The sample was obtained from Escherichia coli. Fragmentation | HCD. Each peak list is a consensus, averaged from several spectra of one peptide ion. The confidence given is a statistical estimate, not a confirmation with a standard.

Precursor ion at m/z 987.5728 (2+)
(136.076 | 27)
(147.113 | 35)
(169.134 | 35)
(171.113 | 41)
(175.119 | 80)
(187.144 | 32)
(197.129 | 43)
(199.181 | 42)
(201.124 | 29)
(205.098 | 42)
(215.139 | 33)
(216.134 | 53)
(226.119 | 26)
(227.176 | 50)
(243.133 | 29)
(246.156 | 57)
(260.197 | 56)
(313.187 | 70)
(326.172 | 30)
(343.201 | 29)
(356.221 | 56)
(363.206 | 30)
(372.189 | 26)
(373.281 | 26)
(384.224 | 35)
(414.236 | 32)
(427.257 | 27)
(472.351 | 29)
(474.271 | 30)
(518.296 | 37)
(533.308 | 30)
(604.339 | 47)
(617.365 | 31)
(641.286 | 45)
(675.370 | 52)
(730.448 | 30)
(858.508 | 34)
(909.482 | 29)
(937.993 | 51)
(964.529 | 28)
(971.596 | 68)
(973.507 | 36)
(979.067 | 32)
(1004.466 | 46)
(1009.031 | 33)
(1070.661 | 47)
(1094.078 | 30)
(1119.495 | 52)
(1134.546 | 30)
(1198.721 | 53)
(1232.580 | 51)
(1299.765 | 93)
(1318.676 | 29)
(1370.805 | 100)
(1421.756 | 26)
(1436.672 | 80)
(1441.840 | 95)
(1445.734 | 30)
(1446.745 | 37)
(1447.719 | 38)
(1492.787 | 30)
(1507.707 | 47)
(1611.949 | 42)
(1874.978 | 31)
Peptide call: SKFGLAATQVLQLVETLR (0.99)
Chemical formula: C89H152N24O26
Calculated monoisotopic mass: 1973.1310 Da
Intensity explained: 35%
Bond coverage: 13 of 17
From protein: Biosynthetic arginine decarboxylase (speA, P21170)
Taxon: Escherichia coli
Annotated peaks: 175.12 y1, 216.13 b2, 313.19 internal GLAA, 363.21 b3, 372.19 internal AATQ, 518.30 y4, 533.31 b5, 617.37 y5, 730.45 y6, 858.51 y7, 971.60 y8, 979.07 precursor-NH3++, 1070.66 y9, 1198.72 y10, 1299.77 y11, 1370.81 y12, 1441.84 y13, 1611.95 y15